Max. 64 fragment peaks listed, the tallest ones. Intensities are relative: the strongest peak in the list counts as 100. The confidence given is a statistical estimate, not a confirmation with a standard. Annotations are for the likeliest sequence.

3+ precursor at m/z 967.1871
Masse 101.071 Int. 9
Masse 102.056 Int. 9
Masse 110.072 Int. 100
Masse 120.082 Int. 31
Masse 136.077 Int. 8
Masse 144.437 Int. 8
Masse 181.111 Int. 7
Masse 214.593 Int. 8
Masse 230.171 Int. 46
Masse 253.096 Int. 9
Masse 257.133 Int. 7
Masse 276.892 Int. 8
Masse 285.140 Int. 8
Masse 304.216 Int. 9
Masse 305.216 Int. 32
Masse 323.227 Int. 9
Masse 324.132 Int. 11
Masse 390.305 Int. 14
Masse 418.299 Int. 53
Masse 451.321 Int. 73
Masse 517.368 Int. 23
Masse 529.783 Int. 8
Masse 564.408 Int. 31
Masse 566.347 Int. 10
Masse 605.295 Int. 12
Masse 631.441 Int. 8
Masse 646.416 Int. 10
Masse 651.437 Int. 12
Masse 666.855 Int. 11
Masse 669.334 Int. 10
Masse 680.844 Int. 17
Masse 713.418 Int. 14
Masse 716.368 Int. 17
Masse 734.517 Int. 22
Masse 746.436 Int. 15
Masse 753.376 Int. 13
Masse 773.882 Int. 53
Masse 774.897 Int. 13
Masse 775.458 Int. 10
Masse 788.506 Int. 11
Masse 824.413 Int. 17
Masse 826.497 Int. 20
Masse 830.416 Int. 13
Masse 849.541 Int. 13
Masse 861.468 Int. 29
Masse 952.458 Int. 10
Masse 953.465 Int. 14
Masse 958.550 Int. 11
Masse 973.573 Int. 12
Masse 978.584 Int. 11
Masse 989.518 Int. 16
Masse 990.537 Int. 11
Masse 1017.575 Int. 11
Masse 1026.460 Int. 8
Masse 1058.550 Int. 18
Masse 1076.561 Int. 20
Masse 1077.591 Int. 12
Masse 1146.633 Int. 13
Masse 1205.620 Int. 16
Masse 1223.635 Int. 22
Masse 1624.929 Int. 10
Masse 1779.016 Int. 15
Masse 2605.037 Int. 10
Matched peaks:
ion	m/z
y(1) +K[+304.2071]	451.321
y(2) +I	564.408
y(4) +GL	734.517
y(5) +D	849.541
y(6) +E	978.584
b(1) +[+304.2071]-I	418.299
b(2) +V	517.368
b(4) +ND	746.436
b(5) +D	861.468
b(6) +Q	989.518
b(7) +S	1076.561
b(8) +F	1223.635
b(9)++ +H	680.844
b(10)++ +A	716.368
b(11)++ +D	773.882
b(12)++ +L	830.416
b(7)-H2O	1058.550
b(8)-H2O	1205.620
a(1)	390.305
int(HAD)	324.132
imm(Q)	101.071
imm(E)	102.056
imm(H)	110.072
imm(F)	120.082
imm(Y)	136.077
whole tag	305.216
Best hit: [+304.2071]-IVNDDQSFHADLYVEDGLIK[+304.2071]
Assignment confidence: very high
PTMs: a TMTpro tag on the N-terminus and a TMTpro tag on K20; Calculated monoisotopic mass: 2898.5260 Da; Explained intensity: 61%; Bond coverage: 16 of 19; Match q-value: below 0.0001; From protein: Dihydropyrimidinase-related protein 4 (Dpysl4, O35098); Protein positions: 24-43; Neutral mass: 2898.539 Da; Residues whose order the peaks leave open: N3-D4, Y13-V14, G17-L18

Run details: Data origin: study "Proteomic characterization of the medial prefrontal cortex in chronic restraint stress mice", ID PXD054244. The material is from Mus musculus. Conditions of this sample: material: medial prefrontal cortex. Protease: trypsin. Instrument used: Orbitrap Fusion Lumos.